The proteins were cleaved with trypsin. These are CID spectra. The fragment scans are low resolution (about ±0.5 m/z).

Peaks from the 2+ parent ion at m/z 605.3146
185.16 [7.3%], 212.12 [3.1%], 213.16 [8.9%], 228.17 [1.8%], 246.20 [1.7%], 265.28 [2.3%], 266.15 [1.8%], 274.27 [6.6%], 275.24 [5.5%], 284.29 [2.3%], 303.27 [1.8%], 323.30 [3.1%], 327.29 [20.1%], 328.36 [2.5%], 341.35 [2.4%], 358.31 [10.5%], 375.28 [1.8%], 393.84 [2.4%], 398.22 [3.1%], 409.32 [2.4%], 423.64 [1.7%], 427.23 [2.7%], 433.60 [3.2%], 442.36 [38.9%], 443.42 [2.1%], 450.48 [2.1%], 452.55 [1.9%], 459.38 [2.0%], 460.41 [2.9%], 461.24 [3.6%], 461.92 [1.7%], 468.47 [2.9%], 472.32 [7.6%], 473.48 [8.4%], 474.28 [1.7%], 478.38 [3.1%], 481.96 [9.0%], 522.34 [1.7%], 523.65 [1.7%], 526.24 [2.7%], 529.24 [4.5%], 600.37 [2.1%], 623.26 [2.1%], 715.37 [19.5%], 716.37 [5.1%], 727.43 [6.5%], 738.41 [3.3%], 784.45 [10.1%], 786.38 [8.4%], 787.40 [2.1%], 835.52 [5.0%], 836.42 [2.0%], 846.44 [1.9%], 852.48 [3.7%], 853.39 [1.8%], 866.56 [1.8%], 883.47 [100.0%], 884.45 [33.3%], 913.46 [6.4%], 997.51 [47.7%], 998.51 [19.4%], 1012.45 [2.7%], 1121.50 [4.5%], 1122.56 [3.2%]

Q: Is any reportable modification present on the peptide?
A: None to report.

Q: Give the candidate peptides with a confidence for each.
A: VINPADQNPNK
Certainty: 0.99

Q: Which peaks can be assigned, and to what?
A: a2 at 185.16; b2 at 213.16; b3 at 327.29; y3 at 358.31; y7++ at 393.84; y8++ at 442.36; y4 at 472.32; b5-NH3 at 478.38; y5 at 600.37; y6 at 715.37; y6 M+1 at 716.37; b7 at 738.41; y7 at 786.38; y7 M+1 at 787.40; b8-NH3 at 835.52; b8-NH3 M+1 at 836.42; b8 at 852.48; b8 M+1 at 853.39; y8 at 883.47; y8 M+1 at 884.45; y9 at 997.51; y9 M+1 at 998.51

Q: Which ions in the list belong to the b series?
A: b2, b3, b7 and b8.

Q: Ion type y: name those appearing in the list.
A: y3, y4, y5, y6, y7, y8 and y9.